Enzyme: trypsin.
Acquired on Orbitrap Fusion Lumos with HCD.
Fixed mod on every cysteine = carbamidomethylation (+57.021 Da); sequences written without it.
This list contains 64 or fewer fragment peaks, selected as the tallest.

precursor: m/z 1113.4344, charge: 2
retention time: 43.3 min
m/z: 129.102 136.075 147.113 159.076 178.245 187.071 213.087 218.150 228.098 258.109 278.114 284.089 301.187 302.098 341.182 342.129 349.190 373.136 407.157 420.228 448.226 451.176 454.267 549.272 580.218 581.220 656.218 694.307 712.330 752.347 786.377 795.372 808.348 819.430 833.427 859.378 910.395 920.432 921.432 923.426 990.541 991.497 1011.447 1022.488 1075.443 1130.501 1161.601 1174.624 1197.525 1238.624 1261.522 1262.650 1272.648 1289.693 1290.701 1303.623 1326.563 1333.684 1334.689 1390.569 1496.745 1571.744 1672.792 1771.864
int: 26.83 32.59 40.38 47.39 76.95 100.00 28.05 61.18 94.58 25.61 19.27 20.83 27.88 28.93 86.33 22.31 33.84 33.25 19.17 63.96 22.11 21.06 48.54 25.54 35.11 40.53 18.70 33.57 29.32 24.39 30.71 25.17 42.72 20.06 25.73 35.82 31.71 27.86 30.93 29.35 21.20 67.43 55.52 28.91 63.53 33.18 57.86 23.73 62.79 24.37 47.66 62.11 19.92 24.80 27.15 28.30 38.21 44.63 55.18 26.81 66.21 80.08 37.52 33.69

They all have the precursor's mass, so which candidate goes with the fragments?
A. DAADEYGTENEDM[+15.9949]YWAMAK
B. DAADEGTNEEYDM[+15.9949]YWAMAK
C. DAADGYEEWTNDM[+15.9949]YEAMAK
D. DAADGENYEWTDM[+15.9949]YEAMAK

D (DAADGENYEWTDM[+15.9949]YEAMAK).

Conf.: secure
Peaks accounted for:
* 187.07 = b(2)
* 420.23 = y(4)
* 1075.44 = y(9)
* 1197.53 = y(10)-CH4SO
* 218.15 = y(2)
* 1011.45 = y(9)-CH4SO
* 1261.52 = y(10)
* 159.08 = a(2)
* 147.11 = y(1)
* 1326.56 = y(11)-CH4SO
* 349.19 = y(3)
* 373.14 = b(4)
* 136.08 = imm. Y
* 910.40 = y(8)-CH4SO
* 712.33 = y(6)
* 302.10 = int. DGE
* 129.10 = y(1)-H2O
* 1390.57 = y(11)
* 258.11 = b(3)
* 549.27 = y(5)
* 795.37 = y(7)-CH4SO
* 284.09 = int. DGE-H2O
* 407.16 = int. ENY
* 656.22 = b(7)-NH3
Probably mixed in: SM[+15.9949]SENYYATGLSAGIQSSWR/2 at m/z 1112.50, with y(7) 833.43, y(9) 991.50, y(11) 1161.60, y(12) 1262.65, y(13) 1333.68, y(14) 1496.75